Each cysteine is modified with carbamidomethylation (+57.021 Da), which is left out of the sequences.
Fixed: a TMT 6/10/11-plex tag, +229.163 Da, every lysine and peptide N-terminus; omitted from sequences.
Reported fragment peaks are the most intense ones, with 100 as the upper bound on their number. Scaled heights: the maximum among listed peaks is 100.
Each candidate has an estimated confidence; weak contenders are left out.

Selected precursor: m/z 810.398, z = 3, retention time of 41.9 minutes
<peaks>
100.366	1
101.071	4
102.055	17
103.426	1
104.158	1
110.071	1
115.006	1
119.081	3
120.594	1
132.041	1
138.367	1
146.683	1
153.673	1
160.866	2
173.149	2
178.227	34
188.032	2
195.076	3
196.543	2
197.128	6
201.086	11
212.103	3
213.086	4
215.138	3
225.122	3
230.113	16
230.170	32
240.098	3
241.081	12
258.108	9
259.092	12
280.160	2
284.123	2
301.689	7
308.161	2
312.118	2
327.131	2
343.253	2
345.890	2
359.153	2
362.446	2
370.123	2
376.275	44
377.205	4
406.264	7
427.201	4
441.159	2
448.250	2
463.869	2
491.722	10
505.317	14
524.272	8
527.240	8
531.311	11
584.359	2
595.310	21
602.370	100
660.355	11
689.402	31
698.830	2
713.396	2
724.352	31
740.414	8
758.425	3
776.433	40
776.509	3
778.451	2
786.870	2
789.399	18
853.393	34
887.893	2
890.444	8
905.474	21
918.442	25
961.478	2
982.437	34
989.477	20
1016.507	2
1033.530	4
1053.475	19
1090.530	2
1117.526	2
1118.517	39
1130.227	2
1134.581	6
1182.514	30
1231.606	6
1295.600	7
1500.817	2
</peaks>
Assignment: M[Oxidation]FAEEEAELTQESSPEK (high, 99%)
PTMs: oxidation on M1; Molecular formula: C98[13C]8H167N21[15N]2O39S; Intensity explained: 82%; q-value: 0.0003; Source protein: Nucleotide exchange factor SIL1 (Sil1, Q6P6S4); Order not shown by the fragments: none
Fragment ions: 376.275 is y(1), 505.317 is y(2), 602.370 is y(3), 301.689 is y(3)^2, 689.402 is y(4), 776.433 is y(5), 905.474 is y(6), 1033.530 is y(7), 1134.581 is y(8), 377.205 is b(1), 524.272 is b(2), 595.310 is b(3), 724.352 is b(4), 853.393 is b(5), 982.437 is b(6), 1053.475 is b(7), 1182.514 is b(8), 1295.600 is b(9), 584.359 is y(3)-H2O, 758.425 is y(5)-H2O, 1016.507 is y(7)-NH3, 531.311 is b(3)-CH4SO, 660.355 is b(4)-CH4SO, 789.399 is b(5)-CH4SO, 918.442 is b(6)-CH4SO, 989.477 is b(7)-CH4SO, 1118.517 is b(8)-CH4SO, 1231.606 is b(9)-CH4SO, 197.128 is int LT-H2O, 201.086 is int AE, 212.103 is int TQ-H2O, 215.138 is int LT, 230.113 is int TQ, 240.098 is int QE-H2O, 241.081 is int EE-H2O, 258.108 is int QE, 259.092 is int EE, 359.153 is int TQE, 101.071 is immonium Q, 102.055 is immonium E, 230.170 is whole tag

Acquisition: The biological material was derived from Rattus norvegicus. Digestion: trypsin. Fragmentation by HCD; spectra measured on Q Exactive.